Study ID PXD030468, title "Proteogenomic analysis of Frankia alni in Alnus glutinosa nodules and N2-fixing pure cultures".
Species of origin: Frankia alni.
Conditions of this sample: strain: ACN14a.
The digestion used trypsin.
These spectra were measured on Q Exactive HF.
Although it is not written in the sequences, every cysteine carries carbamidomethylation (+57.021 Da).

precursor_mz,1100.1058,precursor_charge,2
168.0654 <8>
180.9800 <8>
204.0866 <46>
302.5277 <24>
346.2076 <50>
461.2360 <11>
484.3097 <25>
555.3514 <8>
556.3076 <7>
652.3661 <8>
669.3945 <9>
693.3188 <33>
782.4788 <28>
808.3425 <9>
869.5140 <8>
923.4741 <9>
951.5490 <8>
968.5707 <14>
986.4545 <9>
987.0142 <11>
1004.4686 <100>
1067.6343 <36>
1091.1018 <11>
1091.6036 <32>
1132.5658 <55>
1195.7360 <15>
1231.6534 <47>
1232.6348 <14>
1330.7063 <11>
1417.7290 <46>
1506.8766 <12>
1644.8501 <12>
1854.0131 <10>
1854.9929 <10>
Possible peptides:
* ILKEANLSVVKPVDTMDGAAK 0.99
Formula: C96H167N25O31S | Monoisotopic mass: 2198.1981 Da | Mass error: -0.5 ppm | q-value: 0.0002 | Protein match: Succinate--CoA ligase [ADP-forming] subunit beta (sucC, Q0RRK0) | Organism: Frankia alni | Precursor neutral mass: 2198.197 Da | Order taken from the database: K3-E4, P12-V13, T15-M16, G18-K21
Fragment annotation: 346.2076: y4; 461.2360: y5; 484.3097: b4; 555.3514: b5; 652.3661: b6-NH3; 669.3945: b6; 693.3188: y7; 782.4788: b7; 808.3425: y8; 869.5140: b8; 951.5490: b9-NH3; 968.5707: b9; 986.4545: y10-H2O; 987.0142: y19(2+); 1004.4686: y10; 1067.6343: b10; 1091.1018: p-H2O(2+); 1091.6036: p-NH3(2+); 1132.5658: y11; 1195.7360: b11; 1231.6534: y12; 1330.7063: y13; 1417.7290: y14; 1506.8766: b14; 1644.8501: y16; 1854.0131: b17